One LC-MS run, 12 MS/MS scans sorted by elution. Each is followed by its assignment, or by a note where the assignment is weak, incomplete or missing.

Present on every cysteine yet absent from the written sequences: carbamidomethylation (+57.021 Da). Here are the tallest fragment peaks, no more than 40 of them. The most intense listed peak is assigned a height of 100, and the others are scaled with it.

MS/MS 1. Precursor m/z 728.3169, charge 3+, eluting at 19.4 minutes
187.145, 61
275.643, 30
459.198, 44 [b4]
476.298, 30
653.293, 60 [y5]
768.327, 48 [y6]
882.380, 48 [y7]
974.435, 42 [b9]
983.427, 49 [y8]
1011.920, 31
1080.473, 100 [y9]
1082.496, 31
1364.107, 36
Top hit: SSFHISSNNEPTNDSYNNR
Confidence: 90%

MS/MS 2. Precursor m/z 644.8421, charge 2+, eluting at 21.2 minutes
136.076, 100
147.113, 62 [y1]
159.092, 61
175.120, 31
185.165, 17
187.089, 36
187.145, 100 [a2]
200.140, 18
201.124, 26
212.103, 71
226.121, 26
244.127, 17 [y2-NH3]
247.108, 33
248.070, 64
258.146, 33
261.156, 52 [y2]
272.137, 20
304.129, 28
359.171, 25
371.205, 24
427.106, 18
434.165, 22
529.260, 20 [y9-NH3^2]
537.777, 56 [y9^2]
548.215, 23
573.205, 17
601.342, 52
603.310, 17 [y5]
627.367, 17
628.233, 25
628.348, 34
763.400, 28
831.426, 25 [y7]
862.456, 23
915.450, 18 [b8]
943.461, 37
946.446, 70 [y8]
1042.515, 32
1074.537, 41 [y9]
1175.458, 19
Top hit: TLKDDIDNINK
Confidence: 99%

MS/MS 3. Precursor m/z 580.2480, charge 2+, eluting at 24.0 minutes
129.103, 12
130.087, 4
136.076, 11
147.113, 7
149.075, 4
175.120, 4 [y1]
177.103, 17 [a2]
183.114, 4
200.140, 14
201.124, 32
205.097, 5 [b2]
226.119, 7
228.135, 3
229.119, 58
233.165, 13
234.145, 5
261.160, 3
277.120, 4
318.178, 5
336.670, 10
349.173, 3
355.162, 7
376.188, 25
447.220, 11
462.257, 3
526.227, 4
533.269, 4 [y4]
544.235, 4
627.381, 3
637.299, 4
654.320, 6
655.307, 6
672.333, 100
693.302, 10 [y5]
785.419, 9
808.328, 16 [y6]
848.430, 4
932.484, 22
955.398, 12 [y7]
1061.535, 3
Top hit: GFFDCTQER
Confidence: 90%
Probable second peptide in the scan: VEFIPQEGNK (2+, m/z 580.80): 147.113 -> y1, 229.119 -> b2, 318.178 -> y3, 376.188 -> b3, 447.220 -> y4, 672.333 -> y6, 785.419 -> y7, 932.484 -> y8, 1061.535 -> y9

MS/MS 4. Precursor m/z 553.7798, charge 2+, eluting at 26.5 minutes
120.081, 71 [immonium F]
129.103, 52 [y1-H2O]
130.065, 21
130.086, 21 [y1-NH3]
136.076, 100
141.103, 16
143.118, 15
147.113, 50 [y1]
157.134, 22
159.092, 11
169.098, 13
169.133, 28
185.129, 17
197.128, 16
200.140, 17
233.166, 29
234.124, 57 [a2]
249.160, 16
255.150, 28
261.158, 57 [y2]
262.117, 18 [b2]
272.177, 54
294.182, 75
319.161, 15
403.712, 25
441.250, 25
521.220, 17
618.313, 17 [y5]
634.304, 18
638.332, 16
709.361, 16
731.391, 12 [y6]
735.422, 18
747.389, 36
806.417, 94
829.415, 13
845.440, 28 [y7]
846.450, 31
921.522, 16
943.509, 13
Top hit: NFNLDEINK
Confidence: 99%

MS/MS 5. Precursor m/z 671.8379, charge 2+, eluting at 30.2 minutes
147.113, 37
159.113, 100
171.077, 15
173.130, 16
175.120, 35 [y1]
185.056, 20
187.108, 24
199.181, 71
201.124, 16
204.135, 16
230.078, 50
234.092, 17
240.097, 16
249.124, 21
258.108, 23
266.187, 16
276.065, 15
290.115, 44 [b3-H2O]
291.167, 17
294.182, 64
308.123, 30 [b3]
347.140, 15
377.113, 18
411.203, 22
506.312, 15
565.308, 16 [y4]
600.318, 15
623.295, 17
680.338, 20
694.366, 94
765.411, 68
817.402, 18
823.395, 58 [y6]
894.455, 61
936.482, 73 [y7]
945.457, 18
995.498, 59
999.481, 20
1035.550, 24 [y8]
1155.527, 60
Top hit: GSYVIEELYNR
Confidence: 99%
Probable second peptide in the scan: IICDTYGGWGAHGGGAFSGK (3+, m/z 670.98): 147.113 -> y1, 204.135 -> y2, 291.167 -> y3, 680.338 -> y8, 817.402 -> y9, 945.457 -> y11

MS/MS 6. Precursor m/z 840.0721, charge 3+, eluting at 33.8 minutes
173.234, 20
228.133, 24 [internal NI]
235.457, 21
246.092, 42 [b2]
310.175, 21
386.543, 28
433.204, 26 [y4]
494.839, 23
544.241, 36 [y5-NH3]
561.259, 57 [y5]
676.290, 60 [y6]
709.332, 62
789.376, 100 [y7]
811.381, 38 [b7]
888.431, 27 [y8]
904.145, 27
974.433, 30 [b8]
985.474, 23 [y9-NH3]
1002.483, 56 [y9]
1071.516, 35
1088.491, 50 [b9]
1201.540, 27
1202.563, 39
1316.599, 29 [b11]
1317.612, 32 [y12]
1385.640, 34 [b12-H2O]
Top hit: MNSIDHIYNIDSLNVIDQGNDK
Confidence: 99%

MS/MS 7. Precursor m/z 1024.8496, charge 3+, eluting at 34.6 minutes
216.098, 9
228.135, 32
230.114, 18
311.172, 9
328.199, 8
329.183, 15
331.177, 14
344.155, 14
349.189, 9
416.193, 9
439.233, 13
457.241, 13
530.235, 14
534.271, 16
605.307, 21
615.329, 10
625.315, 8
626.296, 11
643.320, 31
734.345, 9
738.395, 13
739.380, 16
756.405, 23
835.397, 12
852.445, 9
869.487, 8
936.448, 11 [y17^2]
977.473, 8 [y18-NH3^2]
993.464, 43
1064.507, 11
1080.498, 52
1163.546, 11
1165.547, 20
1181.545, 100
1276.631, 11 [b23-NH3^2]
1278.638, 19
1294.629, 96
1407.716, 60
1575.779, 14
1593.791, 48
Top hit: NPIGYQTSQLVFEPQNNHIGSLMVGSNK
Confidence: 60%
Other contenders: INTPNSIHGNNIECNENNNMYLKKLK (10%)

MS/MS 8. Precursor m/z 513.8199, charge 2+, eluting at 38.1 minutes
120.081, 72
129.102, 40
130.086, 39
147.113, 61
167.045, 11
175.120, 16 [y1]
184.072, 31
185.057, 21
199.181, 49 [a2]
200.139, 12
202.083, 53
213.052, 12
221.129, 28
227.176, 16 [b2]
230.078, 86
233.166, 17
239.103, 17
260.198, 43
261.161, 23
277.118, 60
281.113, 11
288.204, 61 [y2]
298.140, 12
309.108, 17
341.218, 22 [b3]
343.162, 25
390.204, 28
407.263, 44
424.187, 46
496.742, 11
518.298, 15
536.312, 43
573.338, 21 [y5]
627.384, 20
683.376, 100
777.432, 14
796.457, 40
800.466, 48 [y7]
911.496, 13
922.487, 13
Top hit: LINLLGDLR
Confidence: 99%

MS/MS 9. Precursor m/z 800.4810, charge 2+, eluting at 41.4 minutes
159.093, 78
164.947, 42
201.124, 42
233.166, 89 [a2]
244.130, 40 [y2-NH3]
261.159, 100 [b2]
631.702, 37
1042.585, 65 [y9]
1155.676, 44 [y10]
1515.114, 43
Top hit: FILAIVNNELIVNK
Confidence: 60%

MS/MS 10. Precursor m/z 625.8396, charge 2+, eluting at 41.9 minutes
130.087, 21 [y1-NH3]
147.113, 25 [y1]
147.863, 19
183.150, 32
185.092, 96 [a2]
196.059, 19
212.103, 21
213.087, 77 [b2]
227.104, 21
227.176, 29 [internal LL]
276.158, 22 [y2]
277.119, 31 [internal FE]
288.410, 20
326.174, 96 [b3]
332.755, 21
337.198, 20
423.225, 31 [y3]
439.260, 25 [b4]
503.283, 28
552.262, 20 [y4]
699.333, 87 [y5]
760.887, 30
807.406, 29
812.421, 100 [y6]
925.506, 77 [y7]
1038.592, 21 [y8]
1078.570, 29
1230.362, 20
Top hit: DPLLIFEFEK
Confidence: 99%

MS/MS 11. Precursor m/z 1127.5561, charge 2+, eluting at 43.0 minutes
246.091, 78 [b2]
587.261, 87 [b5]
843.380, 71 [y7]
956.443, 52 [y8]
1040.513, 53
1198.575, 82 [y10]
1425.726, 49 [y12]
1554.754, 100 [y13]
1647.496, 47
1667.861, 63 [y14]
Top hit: NMNNLIENIELLSSTEYEK
Confidence: 90%

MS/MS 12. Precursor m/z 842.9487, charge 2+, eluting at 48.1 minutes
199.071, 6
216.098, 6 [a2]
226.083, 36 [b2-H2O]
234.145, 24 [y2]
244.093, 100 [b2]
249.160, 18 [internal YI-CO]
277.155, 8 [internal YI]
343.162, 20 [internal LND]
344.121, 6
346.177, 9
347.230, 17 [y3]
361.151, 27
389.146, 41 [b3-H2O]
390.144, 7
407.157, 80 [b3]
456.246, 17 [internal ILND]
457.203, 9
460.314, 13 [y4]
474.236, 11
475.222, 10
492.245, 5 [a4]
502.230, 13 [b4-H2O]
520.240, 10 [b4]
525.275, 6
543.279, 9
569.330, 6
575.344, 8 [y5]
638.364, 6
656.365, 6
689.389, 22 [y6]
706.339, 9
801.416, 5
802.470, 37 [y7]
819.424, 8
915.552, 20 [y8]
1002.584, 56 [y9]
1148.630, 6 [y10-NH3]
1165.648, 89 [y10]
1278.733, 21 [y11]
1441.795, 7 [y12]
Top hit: ENYIYSILNDIISK
Confidence: 99%

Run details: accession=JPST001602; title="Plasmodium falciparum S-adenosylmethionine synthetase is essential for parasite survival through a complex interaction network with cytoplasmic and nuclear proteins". The sample: organism: Plasmodium falciparum; strain: NF54; extract: streptavidin pull-down of biotinylated proteins; method: nanoLC-MS/MS Orbitrap Exploris 480 DDA positive mode. Digestion protease: trypsin. Ions fragmented via HCD.